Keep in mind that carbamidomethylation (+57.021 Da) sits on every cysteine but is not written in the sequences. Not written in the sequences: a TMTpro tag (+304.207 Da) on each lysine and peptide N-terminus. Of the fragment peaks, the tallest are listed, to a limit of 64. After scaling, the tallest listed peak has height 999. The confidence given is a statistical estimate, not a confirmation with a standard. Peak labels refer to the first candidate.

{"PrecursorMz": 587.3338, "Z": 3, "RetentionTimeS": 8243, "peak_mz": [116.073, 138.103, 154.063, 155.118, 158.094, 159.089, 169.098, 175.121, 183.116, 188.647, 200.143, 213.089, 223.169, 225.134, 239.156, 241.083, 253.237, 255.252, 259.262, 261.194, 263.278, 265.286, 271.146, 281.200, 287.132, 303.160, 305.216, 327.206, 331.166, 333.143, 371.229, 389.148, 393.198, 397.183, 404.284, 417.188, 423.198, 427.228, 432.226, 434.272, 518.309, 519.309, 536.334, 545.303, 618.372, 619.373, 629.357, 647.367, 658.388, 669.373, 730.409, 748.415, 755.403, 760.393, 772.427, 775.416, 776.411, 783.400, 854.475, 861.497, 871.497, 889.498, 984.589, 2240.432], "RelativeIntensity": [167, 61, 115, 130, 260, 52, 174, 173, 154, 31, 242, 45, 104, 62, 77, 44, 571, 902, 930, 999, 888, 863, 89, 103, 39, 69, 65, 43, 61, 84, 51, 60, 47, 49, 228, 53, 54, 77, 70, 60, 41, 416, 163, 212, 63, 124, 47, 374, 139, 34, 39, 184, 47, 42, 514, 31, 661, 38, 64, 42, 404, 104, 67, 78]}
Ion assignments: y1 = 175.121, y3 = 432.226, y4 = 545.303, y5 = 658.388, y6 = 772.427, y7 = 871.497, y8 = 984.589, b1 = 404.284, b2 = 519.309, b3 = 647.367, b4 = 776.411, b5 = 889.498, y1-NH3 = 158.094, y2-NH3 = 287.132, y6-NH3 = 755.403, y7-NH3 = 854.475, b3-H2O = 629.357, a3 = 619.373, a4 = 748.415, a5 = 861.497, whole tag = 305.216
Interpretation: VDQEIVNIIQER, very strong, 99%
Modified residues: only the fixed ones; Molecular formula: C70[13C]7H131N19[15N]2O25; Precursor error: -0.3 ppm; Intensity explained: 34%; Bond coverage: 10 of 11; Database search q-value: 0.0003; From protein: NADH dehydrogenase [ubiquinone] 1 beta subcomplex subunit 10 (Ndufb10, G3HBP7); Observed mass: 1758.980 Da; Order taken from the database: Q10-E11

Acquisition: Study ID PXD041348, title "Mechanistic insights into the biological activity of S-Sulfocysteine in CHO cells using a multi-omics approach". Taxon: Cricetulus griseus. Sample details: run type: fraction series; strain: CHO-K1 GS; material: cells; extract: tryptic peptides, high pH reversed-phase fraction; fraction: fraction 2. The digestion used trypsin. The mass spectrometer was timsTOF Pro.